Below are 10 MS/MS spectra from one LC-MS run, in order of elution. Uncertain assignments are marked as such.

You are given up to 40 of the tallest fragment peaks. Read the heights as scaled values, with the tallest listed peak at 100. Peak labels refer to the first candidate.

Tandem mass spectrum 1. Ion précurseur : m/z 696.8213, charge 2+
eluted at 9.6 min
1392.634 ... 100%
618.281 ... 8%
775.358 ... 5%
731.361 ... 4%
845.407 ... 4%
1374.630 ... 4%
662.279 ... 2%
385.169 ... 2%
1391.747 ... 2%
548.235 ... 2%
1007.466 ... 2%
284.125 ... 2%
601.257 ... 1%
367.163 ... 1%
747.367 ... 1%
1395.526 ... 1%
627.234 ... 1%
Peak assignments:
618.281  y6
731.361  y7 +I
845.407  y8 +N
284.125  b3 +PGE
385.169  b4 +T
548.235  b5 +Y
662.279  b6 +N
775.358  b7 +I
601.257  y6-NH3
367.163  b4-H2O
747.367  a7
1392.634  parent
Call: PGETYNIGGNNEK
Est. probability: 0.90
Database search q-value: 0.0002

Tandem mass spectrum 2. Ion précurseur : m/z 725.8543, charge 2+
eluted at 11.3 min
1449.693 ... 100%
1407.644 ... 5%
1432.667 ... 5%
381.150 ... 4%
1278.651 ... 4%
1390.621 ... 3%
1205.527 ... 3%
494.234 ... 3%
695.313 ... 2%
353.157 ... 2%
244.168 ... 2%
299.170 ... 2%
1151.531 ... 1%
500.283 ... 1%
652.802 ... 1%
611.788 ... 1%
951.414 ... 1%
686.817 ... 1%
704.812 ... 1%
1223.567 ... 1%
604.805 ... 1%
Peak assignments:
244.168  y2 +PK
1278.651  y12
381.150  b4
494.234  b5 +L
652.802  b13 2+
353.157  a4
Call: GDAHLGHVFTDGPK
Est. probability: 0.85
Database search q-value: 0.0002

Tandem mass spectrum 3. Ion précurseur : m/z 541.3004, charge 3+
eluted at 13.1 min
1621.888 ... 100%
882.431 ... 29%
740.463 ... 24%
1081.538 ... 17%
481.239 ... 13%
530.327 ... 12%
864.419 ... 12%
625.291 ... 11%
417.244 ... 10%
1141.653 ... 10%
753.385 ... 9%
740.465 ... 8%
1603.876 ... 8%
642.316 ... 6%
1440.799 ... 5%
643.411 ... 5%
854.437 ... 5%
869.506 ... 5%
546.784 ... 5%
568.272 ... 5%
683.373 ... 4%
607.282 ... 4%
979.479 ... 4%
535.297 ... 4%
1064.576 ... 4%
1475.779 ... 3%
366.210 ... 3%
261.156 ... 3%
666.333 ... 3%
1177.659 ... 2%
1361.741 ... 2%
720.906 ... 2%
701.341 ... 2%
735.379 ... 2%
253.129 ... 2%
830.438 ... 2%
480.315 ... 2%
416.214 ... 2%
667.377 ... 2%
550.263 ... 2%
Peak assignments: none
Call: no reliable match

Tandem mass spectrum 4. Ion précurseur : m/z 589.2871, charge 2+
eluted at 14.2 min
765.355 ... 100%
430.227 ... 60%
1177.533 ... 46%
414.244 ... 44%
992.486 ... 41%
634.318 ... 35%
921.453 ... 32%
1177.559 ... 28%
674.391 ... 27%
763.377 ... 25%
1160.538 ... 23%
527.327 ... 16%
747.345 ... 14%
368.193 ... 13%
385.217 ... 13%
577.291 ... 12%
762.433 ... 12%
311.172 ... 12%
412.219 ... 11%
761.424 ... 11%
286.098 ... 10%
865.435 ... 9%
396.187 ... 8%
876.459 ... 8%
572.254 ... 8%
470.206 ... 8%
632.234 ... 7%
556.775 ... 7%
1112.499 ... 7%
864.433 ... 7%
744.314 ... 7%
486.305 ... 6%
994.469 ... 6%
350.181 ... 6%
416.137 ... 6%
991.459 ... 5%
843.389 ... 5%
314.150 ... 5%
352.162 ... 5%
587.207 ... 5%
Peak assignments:
414.244  y4
527.327  y5 +I
674.391  y6 +F
761.424  y7 +S
876.459  y8 +D
416.137  b4
632.234  b6-H2O
762.433  y7 13C
Call: ADNDSFIPAAR as its M+1 isotope
Est. probability: 0.99
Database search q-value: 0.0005

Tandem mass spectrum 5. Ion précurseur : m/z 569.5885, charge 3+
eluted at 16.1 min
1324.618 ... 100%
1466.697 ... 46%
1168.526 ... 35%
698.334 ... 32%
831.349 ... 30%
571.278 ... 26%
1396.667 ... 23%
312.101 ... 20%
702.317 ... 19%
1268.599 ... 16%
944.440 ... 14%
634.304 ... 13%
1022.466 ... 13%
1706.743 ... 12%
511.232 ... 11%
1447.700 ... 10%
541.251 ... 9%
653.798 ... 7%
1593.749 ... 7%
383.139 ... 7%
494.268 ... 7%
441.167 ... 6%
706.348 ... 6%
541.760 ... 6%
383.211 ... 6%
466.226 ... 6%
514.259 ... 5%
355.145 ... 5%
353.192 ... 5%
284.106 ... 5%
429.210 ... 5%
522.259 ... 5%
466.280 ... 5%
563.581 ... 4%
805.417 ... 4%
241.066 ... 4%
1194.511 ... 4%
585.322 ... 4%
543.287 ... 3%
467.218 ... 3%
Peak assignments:
383.211  y3 +AHR
514.259  y4 +M
571.278  y5 +G
702.317  y6 +M
831.349  y7 +E
944.440  y8 +I
541.251  y9 2+ +H
1168.526  y10 +S
634.304  y11 2+ +V
1324.618  y12 +G
698.334  y13 2+ +A
1466.697  y14 +A
241.066  b2 +C[Pyro-carbamidomethyl]P
312.101  b3 +A
383.139  b4 +A
653.798  y12-H2O 2+
284.106  a3
355.145  a4
563.581  parent-H2O 3+
1706.743  parent
511.232  internal-HIEM
Call: C[Pyro-carbamidomethyl]PAAGVSHIEMGMAHR
Est. probability: 0.75

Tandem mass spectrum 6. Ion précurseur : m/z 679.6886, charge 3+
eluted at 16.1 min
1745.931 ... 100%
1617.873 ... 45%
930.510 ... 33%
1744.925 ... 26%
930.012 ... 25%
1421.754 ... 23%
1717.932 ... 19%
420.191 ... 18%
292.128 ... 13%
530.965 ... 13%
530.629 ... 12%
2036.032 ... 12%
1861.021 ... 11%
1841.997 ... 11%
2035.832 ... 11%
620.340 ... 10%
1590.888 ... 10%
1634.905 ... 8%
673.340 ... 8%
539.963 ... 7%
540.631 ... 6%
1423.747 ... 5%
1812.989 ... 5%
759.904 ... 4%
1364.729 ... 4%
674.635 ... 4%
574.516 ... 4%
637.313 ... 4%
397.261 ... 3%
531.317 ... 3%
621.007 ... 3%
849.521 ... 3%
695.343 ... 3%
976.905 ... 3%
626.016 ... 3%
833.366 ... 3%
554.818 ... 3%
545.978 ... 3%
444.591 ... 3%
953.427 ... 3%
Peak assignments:
292.128  y2 +IC[Carbamidomethyl]
420.191  y3 +Q
673.340  y6 +GPV
833.366  y7 +C[Carbamidomethyl]
1364.729  b13
1421.754  b14 +G
759.904  b15 2+ +P
1617.873  b16 +V
1745.931  b17 +Q
930.012  b18 2+ +I
1841.997  b18-NH3
1717.932  a17
930.510  b18 2+ 13C
Call: AAGKPIDKPNLVC[Carbamidomethyl]GPVQIC[Carbamidomethyl]
Est. probability: 0.85
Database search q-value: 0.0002

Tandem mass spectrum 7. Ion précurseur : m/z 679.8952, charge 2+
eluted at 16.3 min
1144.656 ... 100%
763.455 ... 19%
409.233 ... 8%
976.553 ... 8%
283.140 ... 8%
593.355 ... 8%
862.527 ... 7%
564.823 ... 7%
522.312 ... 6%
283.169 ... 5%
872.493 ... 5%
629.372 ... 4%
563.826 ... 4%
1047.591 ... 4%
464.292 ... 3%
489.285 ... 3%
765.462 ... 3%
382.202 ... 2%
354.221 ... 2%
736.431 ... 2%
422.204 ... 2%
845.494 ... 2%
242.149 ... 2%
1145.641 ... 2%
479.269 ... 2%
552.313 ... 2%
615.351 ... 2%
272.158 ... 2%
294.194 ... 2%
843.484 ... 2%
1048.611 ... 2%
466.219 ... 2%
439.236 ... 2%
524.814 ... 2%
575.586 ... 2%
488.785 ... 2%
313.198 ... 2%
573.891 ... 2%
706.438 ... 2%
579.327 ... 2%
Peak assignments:
409.233  y3 +HPR
522.312  y4 +L
593.355  y5 +A
706.438  y6 +L
763.455  y7 +G
862.527  y8 +V
976.553  y9 +N
488.785  y9 2+
1047.591  y10 +A
1144.656  y11 +P
629.372  y12 2+ +L
845.494  y8-NH3
479.269  b5-H2O
242.149  internal-GLA
283.140  internal-PAN
552.313  internal-PANVGL
Call: TLPANVGLALHPR
Est. probability: 0.75
Alternatives: TLPANVGIALHPR [0.25]

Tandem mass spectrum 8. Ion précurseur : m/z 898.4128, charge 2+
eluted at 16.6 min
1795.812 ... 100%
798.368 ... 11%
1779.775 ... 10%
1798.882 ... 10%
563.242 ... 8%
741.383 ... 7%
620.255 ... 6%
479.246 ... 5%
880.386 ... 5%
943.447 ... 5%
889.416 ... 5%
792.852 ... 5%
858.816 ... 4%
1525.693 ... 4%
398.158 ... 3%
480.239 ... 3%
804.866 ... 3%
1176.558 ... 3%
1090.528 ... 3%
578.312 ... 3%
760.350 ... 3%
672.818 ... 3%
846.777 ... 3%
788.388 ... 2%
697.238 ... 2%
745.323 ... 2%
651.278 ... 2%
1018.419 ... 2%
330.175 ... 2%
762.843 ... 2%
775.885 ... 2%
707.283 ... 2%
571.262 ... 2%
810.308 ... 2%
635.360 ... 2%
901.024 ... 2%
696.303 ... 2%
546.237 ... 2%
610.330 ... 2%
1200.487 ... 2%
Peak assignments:
479.246  y5
578.312  y6 +V
741.383  y7 +Y
1176.558  y11
762.843  y15 2+
798.368  y16 2+ +A
563.242  b6
1200.487  b12-H2O
889.416  parent-H2O 2+
1795.812  parent
Call: AEAGSFGSFNSYVTSSGK
Est. probability: 0.90
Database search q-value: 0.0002

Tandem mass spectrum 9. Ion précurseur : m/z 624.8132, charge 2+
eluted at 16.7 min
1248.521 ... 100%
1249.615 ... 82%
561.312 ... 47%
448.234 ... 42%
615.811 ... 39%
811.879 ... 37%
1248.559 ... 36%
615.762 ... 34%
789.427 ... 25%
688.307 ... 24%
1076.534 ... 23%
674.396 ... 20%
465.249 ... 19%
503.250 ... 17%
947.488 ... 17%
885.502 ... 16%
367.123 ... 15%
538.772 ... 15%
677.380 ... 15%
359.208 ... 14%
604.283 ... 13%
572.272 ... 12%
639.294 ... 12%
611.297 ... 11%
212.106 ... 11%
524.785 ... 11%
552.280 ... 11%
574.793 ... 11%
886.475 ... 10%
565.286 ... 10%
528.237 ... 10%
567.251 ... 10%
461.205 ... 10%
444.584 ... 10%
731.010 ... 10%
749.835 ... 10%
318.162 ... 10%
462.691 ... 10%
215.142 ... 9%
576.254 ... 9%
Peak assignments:
448.234  y3 +IC[Carbamidomethyl]R
561.312  y4 +I
674.396  y5 +L
789.427  y6 +D
947.488  y8 +GT
1076.534  y9 +E
538.772  y9 2+
688.307  b7
465.249  y8-H2O 2+
565.286  y10-H2O 2+
615.811  parent-H2O 2+
Call: TAEGTDLIIC[Carbamidomethyl]R
Est. probability: 0.99
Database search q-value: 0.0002

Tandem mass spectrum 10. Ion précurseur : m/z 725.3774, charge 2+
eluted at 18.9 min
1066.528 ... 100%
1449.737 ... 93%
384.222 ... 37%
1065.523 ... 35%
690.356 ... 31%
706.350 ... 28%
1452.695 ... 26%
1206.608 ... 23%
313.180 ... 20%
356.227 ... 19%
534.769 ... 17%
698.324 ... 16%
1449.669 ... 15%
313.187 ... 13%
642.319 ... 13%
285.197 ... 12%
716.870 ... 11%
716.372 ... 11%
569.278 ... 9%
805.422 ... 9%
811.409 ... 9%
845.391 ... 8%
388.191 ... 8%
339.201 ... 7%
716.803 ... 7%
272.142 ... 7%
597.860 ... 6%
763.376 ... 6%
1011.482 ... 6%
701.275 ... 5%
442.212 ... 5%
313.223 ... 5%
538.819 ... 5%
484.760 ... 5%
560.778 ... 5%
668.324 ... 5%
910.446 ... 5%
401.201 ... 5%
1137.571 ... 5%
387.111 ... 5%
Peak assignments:
698.324  y5
811.409  y6 +L
1066.528  y9 +PTG
1137.571  y10 +A
313.187  b4
384.222  b5 +A
560.778  y10-NH3 2+
356.227  a5
716.372  parent-H2O 2+
1449.737  parent
716.870  parent-H2O 2+ 13C
Call: LGAAAPTGLFW[Dioxidation]GTR
Est. probability: 0.35

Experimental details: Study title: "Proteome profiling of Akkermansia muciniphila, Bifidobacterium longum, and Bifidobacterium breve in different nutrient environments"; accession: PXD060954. Source species: Akkermansia muciniphila ATCC BAA-835. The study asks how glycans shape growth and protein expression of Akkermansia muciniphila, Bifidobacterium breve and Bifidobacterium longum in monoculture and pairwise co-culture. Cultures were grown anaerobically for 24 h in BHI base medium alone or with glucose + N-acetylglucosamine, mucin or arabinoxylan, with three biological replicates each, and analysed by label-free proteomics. Experimental condition: strain: ATCC BAA-835; treatment: monoculture; medium: BHI base medium; material: cell pellet; time: 24 h. Enzyme used for proteolysis: trypsin. Instrument = timsTOF Pro.